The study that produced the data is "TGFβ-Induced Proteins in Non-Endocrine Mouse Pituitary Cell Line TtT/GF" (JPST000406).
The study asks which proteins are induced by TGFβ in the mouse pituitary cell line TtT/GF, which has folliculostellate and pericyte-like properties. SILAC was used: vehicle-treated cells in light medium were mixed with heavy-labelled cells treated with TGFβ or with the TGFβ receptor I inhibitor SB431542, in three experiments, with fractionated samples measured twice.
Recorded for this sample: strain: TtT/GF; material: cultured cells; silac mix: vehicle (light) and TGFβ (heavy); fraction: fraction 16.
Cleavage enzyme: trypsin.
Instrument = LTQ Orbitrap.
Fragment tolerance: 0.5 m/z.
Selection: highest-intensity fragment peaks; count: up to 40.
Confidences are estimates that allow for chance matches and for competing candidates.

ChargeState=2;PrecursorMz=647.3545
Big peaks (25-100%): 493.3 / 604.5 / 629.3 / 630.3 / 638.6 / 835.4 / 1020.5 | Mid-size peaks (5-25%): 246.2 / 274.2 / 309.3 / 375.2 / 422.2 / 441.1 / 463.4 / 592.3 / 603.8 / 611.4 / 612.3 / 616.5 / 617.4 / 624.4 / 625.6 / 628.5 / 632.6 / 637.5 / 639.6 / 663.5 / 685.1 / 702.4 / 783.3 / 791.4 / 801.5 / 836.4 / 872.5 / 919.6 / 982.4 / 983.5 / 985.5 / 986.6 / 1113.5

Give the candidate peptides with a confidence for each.
C(cam)LTQQAVALQR(+6)
Match confidence: 0.99

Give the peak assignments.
{"309.3": "y2+", "422.2": "y3+", "493.3": "y4+", "592.3": "y5+", "663.5": "y6+", "791.4": "y7+", "919.6": "y8+", "1020.5": "y9+", "274.2": "b2+", "375.2": "b3+", "702.4": "b6+", "801.5": "b7+", "872.5": "b8+", "985.5": "b9+", "1113.5": "b10+", "783.3": "b7-H2O+", "246.2": "a2+", "638.6": "prec-H2O++", "986.6": "b9+ 13C"}

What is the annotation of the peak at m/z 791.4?
m/z 791.4: y7+, the last 7 residues (QAVALQR), charge 1+.